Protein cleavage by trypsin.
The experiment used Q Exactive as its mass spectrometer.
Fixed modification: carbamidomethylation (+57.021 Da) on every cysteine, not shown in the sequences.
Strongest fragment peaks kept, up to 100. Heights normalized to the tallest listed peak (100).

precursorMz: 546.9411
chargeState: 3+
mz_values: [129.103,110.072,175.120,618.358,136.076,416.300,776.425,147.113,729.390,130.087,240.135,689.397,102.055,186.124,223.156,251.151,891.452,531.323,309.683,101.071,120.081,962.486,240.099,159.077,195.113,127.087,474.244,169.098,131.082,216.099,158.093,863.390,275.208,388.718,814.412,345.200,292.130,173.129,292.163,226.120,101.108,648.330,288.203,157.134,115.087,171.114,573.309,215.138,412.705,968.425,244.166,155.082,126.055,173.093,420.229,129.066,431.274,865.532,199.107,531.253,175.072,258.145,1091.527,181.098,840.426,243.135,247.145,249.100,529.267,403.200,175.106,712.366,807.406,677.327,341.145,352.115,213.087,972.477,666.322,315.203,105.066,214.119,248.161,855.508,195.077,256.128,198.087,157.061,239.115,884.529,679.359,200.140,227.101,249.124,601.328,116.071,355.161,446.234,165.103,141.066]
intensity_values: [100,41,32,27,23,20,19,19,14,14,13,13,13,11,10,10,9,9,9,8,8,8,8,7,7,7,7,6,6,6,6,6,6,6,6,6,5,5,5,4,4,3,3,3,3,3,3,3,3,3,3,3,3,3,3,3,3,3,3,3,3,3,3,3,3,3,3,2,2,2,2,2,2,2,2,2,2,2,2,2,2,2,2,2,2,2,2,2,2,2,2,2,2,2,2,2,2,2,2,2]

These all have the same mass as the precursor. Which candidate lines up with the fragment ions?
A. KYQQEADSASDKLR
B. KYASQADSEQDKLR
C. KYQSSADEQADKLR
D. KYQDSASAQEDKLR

Best fit: A

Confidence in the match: high
Interpreted peaks: immonium Q (101.071) | a1 (101.108) | immonium E (102.055) | immonium Y (136.076) | y1-NH3 (158.093) | y1 (175.120) | y3-NH3++ (200.140) | y2 (288.203) | b2 (292.163) | y5++ (309.683) | y6++ (345.200) | y7++ (388.718) | b3-NH3 (403.200) | y3 (416.300) | b3 (420.229) | y8++ (446.234) | b4-NH3 (531.253) | y4 (531.323) | y5-NH3 (601.328) | y5 (618.358) | b5 (677.327) | y6 (689.397) | y7 (776.425) | b7 (863.390) | y8 (891.452) | y9 (962.486) | y10 (1091.527)